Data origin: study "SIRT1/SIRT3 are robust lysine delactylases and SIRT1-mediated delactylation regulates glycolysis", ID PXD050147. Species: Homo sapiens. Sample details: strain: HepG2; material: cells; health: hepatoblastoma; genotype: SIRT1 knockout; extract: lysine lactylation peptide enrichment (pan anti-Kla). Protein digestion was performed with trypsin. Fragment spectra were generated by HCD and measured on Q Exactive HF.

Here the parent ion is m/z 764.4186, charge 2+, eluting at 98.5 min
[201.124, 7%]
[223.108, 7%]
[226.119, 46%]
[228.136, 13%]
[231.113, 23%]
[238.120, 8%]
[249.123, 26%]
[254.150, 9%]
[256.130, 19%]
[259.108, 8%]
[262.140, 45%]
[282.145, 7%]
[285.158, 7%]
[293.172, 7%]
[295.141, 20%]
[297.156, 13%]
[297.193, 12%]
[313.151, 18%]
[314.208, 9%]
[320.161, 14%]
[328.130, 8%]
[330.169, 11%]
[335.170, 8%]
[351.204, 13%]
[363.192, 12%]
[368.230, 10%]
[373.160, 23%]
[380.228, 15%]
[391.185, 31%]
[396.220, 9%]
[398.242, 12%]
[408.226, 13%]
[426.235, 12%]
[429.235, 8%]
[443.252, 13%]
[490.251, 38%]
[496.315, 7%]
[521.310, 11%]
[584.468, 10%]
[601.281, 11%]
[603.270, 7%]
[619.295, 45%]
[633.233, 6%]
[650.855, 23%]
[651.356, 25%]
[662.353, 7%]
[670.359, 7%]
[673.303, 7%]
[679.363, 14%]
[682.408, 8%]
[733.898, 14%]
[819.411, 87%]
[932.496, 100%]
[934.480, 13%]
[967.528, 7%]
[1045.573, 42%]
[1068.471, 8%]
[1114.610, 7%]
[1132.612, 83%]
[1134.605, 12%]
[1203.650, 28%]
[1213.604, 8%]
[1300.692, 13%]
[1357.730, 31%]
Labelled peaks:
932.496	y_7
819.411	y_6
1132.612	y_9
226.119	GPA internal
262.140	y_2
619.295	y_5
1045.573	y_8
490.251	y_4
391.185	y_3
1357.730	y_12
1203.650	y_10
651.356	y_11 2+ M+1
650.855	y_11 2+
256.130	PAS internal
313.151	GPAS internal
679.363	y_12 2+
228.136	b_3
1300.692	y_11
443.252	LK[Lactyl]E internal
601.281	y_5-H2O
330.169	K[Lactyl]E internal
368.230	a_5
254.150	VGP internal
396.220	b_5
314.208	LK[Lactyl] internal
429.235	K[Lactyl]EV internal
238.120	PAS-H2O internal
201.124	SI internal
1114.610	y_9-H2O
670.359	y_12-H2O 2+
Best match: AVGPASILK[Lactyl]EVEDK
Chance of being right: 75%
Other contenders: something else - 25%